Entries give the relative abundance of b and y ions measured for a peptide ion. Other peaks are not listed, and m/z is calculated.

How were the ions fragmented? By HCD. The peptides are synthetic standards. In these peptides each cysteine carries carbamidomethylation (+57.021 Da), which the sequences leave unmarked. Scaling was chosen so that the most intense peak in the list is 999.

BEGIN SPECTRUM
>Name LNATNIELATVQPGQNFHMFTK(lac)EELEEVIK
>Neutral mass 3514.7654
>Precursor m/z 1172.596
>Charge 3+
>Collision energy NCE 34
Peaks
147.113, 207 = y1
228.134, 999 = b2
260.197, 313 = y2
299.171, 411 = b3
359.265, 210 = y3
400.219, 266 = b4
488.308, 294 = y4
514.262, 263 = b5
617.350, 160 = y5
627.346, 198 = b6
730.435, 122 = y6
756.389, 110 = b7
852.929, 47 = y13^2
859.477, 97 = y7
869.473, 62 = b8
940.510, 33 = b9
983.485, 25 = y15^2
988.520, 134 = y8
1076.025, 40 = y17^2
1124.551, 690 = y18^2
1188.636, 89 = y9
1238.115, 27 = y20^2
1288.639, 69 = y21^2
1289.683, 230 = y10
1324.157, 66 = y22^2
1380.699, 69 = y23^2
1436.752, 273 = y11
1445.221, 40 = y24^2
1567.792, 169 = y12
1704.851, 140 = y13
1851.920, 38 = y14
1965.963, 25 = y15
END SPECTRUM

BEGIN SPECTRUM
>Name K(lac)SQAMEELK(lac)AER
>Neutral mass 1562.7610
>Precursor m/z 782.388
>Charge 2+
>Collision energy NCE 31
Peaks
175.119, 384 = y1
288.155, 520 = b2
304.162, 143 = y2
375.199, 346 = y3
416.214, 592 = b3
487.251, 389 = b4
495.234, 38 = b8^2
539.266, 37 = y8^2
575.315, 278 = y4
618.292, 38 = b5
630.811, 27 = b10^2
688.399, 314 = y5
747.334, 20 = b6
817.441, 273 = y6
946.484, 669 = y7
989.461, 28 = b8
1077.525, 999 = y8
1148.562, 958 = y9
1260.614, 41 = b10
1276.620, 674 = y10
1363.652, 385 = y11
END SPECTRUM

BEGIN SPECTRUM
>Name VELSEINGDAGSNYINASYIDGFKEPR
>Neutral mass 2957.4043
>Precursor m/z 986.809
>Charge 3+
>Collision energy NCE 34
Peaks
175.119, 248 = y1
201.111, 39 = y3^2
229.118, 999 = b2
272.172, 744 = y2
342.202, 206 = b3
401.214, 159 = y3
429.234, 100 = b4
529.309, 110 = y4
558.277, 105 = b5
671.361, 40 = b6
676.378, 49 = y5
698.846, 55 = y12^2
733.399, 651 = y6
785.404, 27 = b7
961.510, 261 = y8
965.968, 76 = y17^2
1001.487, 129 = y18^2
1059.000, 57 = y19^2
1087.511, 67 = y20^2
1124.573, 246 = y9
1144.533, 154 = y21^2
1201.075, 70 = y22^2
1211.605, 434 = y10
1282.643, 271 = y11
1309.112, 67 = y24^2
1396.686, 586 = y12
1509.770, 237 = y13
1672.833, 111 = y14
1786.876, 44 = y15
1930.929, 35 = y17
END SPECTRUM

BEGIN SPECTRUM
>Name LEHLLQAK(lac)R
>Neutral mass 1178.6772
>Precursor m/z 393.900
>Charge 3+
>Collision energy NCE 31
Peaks
175.119, 681 = y1
223.640, 19 = y3^2
287.669, 40 = y4^2
303.684, 54 = b5^2
375.235, 332 = y2
380.193, 694 = b3
446.272, 999 = y3
469.283, 74 = y7^2
493.277, 487 = b4
503.290, 10 = b8^2
533.804, 165 = y8^2
574.331, 442 = y4
606.361, 221 = b5
687.415, 167 = y5
734.420, 14 = b6
800.499, 109 = y6
END SPECTRUM

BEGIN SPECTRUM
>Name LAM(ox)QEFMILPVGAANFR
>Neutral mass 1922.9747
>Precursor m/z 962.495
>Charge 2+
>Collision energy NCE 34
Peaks
175.119, 99 = y1
185.128, 55 = b2
322.187, 32 = y2
332.164, 88 = b3
436.230, 30 = y3
460.222, 45 = b4
507.267, 51 = y4
578.305, 24 = y5
589.265, 69 = b5
635.326, 101 = y6
734.394, 33 = y7
736.333, 38 = b6
831.447, 999 = y8
867.374, 41 = b7
944.531, 524 = y9
980.458, 22 = b8
1057.615, 317 = y10
1188.656, 310 = y11
1335.724, 319 = y12
1464.767, 109 = y13
1592.825, 71 = y14
END SPECTRUM

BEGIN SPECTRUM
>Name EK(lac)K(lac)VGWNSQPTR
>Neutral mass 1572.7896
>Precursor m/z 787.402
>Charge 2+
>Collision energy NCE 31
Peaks
175.119, 157 = y1
276.167, 40 = y2
330.166, 242 = b2
373.219, 548 = y3
501.278, 73 = y4
530.282, 314 = b3
588.310, 180 = y5
601.296, 2 = b9^2
622.823, 7 = y10^2
629.350, 22 = b4
686.372, 28 = b5
700.346, 4 = b11^2
702.353, 207 = y6
722.881, 17 = y11^2
872.451, 10 = b6
888.432, 184 = y7
945.454, 999 = y8
1044.522, 614 = y9
1073.526, 12 = b8
1201.585, 6 = b9
1244.638, 280 = y10
END SPECTRUM

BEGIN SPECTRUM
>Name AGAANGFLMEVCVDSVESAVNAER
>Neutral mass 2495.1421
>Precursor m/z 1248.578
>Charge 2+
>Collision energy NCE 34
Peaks
129.066, 339 = b2
175.119, 980 = y1
746.379, 709 = y7
875.422, 651 = y8
1061.508, 999 = b11
1061.522, 999 = y10
1275.618, 660 = y12
1435.634, 786 = b14
1435.648, 786 = y13
1534.717, 717 = y14
1663.759, 780 = y15
END SPECTRUM

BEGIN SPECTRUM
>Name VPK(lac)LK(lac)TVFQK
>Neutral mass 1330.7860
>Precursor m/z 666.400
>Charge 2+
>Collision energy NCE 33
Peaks
147.113, 153 = y1
197.128, 58 = b2
275.171, 85 = y2
355.726, 7 = b5^2
397.245, 237 = b3
406.250, 18 = b6^2
422.240, 164 = y3
455.784, 7 = b7^2
510.329, 51 = b4
521.308, 65 = y4
568.340, 42 = y8^2
616.866, 999 = y9^2
622.356, 126 = y5
710.445, 47 = b5
811.492, 119 = b6
822.472, 194 = y6
910.561, 41 = b7
935.556, 299 = y7
1057.629, 12 = b8
1135.672, 210 = y8
1185.688, 11 = b9
1232.725, 80 = y9
END SPECTRUM

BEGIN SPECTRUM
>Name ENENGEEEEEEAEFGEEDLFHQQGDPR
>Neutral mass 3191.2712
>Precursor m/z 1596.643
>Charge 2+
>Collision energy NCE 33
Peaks
175.119, 116 = y1
272.172, 999 = y2
572.279, 33 = y5
700.337, 62 = y6
837.396, 46 = y7
984.465, 28 = y8
1097.549, 59 = y9
1527.682, 43 = y13
1674.751, 43 = y14
END SPECTRUM

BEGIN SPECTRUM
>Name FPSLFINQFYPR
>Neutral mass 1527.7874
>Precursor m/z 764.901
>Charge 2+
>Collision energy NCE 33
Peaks
175.119, 140 = y1
245.128, 123 = b2
332.160, 136 = b3
445.245, 57 = b4
705.397, 999 = b6
824.405, 65 = y6
937.489, 104 = y7
1084.557, 103 = y8
1197.641, 44 = y9
1284.674, 68 = y10
1381.726, 43 = y11
END SPECTRUM

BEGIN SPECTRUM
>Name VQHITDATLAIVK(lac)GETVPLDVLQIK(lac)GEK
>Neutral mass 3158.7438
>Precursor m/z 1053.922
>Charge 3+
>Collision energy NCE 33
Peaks
147.113, 77 = y1
228.134, 96 = b2
333.177, 75 = y3
365.193, 117 = b3
383.198, 49 = b7^2
478.277, 79 = b4
490.264, 54 = b9^2
525.783, 123 = b10^2
533.293, 200 = y4
579.325, 30 = b5
582.325, 74 = b11^2
646.377, 112 = y5
656.380, 65 = y11^2
694.352, 146 = b6
756.438, 166 = y13^2
760.428, 61 = b14^2
765.389, 125 = b7
774.436, 78 = y6
866.437, 116 = b8
887.520, 127 = y7
979.521, 140 = b9
986.588, 70 = y8
1050.558, 527 = b10
1101.615, 113 = y9
1163.642, 336 = b11
1214.699, 44 = y10
1262.710, 251 = b12
1311.752, 999 = y11
1410.820, 56 = y12
1462.826, 42 = b13
1511.868, 53 = y13
1697.932, 124 = y15
END SPECTRUM

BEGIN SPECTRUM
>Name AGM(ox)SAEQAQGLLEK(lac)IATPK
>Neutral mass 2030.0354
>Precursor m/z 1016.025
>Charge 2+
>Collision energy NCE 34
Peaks
129.066, 117 = b2
147.113, 316 = y1
244.166, 999 = y2
276.101, 275 = b3
345.213, 345 = y3
363.133, 223 = b4
416.250, 235 = y4
434.170, 225 = b5
529.334, 256 = y5
563.213, 140 = b6
691.272, 84 = b7
729.451, 357 = y6
762.309, 150 = b8
858.493, 211 = y7
971.577, 249 = y8
1084.661, 115 = y9
1141.683, 462 = y10
1269.741, 244 = y11
1340.778, 354 = y12
1468.837, 145 = y13
END SPECTRUM

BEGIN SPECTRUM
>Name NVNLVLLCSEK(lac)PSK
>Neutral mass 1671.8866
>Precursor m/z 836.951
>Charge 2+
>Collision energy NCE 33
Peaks
147.113, 948 = y1
214.119, 999 = b2
234.145, 226 = y2
328.162, 971 = b3
331.198, 931 = y3
441.246, 631 = b4
531.314, 461 = y4
540.314, 213 = b5
653.398, 101 = b6
747.388, 342 = y6
END SPECTRUM

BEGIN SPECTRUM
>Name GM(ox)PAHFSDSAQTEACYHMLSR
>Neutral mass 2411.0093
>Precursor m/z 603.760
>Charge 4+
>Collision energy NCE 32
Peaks
175.119, 874 = y1
205.064, 999 = b2
255.610, 21 = b5^2
262.151, 416 = y2
322.171, 185 = y5^2
329.144, 202 = b6^2
372.660, 154 = b7^2
375.235, 626 = y3
403.703, 271 = y6^2
430.174, 23 = b8^2
473.690, 184 = b9^2
506.276, 854 = y4
509.208, 241 = b10^2
510.213, 179 = b5
519.236, 283 = y8^2
573.238, 47 = b11^2
634.282, 13 = y10^2
643.334, 718 = y5
657.281, 36 = b6
733.829, 56 = y12^2
744.313, 79 = b7
806.398, 550 = y6
834.859, 31 = y14^2
859.340, 85 = b8
946.372, 121 = b9
951.909, 90 = y16^2
1017.409, 181 = b10
1606.626, 115 = b15
END SPECTRUM